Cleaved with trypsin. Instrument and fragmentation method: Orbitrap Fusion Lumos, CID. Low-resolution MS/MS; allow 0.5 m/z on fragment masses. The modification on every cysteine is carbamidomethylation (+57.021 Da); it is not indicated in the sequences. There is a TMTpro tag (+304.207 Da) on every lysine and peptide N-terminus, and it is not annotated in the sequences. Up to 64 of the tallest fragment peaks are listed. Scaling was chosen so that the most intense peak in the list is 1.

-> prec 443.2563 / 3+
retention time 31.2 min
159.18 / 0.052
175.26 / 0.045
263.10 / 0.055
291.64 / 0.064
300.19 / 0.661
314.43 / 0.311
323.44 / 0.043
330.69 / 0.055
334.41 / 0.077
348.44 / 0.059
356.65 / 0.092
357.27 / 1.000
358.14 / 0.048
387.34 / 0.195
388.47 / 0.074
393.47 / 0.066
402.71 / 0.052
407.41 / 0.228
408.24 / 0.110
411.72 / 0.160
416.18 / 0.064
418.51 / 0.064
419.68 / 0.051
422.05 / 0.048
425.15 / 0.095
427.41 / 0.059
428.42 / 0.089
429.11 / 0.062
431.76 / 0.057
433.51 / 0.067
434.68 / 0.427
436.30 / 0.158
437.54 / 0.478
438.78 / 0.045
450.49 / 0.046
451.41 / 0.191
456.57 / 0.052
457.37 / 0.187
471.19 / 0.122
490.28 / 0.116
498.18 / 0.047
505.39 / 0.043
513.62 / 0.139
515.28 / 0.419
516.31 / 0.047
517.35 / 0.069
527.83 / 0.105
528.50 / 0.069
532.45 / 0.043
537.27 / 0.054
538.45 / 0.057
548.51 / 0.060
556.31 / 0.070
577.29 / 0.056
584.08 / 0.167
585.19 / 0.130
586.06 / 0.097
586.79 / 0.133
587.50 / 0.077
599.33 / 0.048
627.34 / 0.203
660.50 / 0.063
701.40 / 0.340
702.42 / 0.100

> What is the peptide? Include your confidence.
QGHWQIVR
Confidence: confident

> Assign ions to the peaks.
{"314.43": "b3++", "387.34": "y3", "407.41": "b4++", "437.54": "parent-H2O+++", "471.19": "b5++", "490.28": "b2", "515.28": "y4", "516.31": "y4 iso1", "527.83": "b6++", "577.29": "b7++", "599.33": "a3", "627.34": "b3", "701.40": "y5", "702.42": "y5 iso1"}

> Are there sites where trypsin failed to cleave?
Missed sites: 0.

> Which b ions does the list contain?
b2, b3, b4, b5, b6 and b7.

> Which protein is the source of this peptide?
Protein TANC1 (TANC1, Q9C0D5), residues 1122 to 1129.

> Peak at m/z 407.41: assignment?
The annotation at m/z 407.41 is b4++, which stands for the first 4 residues (QGHW), charge 2+.